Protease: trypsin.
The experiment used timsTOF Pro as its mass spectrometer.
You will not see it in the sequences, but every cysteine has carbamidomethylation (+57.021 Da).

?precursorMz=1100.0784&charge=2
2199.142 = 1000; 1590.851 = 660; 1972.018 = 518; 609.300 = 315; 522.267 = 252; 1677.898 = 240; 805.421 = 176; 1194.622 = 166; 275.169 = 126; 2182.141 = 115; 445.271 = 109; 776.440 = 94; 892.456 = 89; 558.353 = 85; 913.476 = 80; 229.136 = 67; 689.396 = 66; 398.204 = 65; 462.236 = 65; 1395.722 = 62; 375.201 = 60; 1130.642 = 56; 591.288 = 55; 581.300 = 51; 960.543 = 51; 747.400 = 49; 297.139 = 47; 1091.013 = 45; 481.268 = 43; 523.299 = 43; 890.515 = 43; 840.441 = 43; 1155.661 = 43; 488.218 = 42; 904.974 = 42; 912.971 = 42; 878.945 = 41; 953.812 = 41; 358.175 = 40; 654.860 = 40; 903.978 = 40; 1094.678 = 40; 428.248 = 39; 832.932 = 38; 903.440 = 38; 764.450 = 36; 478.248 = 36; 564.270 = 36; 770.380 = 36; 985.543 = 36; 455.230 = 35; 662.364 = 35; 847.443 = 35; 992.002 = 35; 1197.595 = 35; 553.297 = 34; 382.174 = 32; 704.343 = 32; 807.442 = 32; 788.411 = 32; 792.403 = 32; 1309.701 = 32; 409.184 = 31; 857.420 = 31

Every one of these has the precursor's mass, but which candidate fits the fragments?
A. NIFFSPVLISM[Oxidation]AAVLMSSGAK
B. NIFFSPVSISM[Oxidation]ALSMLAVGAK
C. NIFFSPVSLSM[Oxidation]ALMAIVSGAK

Candidate B.

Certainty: 99%
Peak assignments:
ion	m/z
precursor	2199.142
y16	1590.851
y19	1972.018
b5	609.300
b4	522.267
y17	1677.898
b7	805.421
y12	1194.622
y3	275.169
y5	445.271
y8	776.440
b8	892.456
y6	558.353
y18^2+ isotope	913.476
y7	689.396
b3	375.201
b5-H2O	591.288
y10	960.543
y15^2+	747.400
y18^2+	912.971
b3-NH3	358.175
y18-H2O^2+	903.978
y5-NH3	428.248
int(FFS)	382.174
b7-NH3	788.411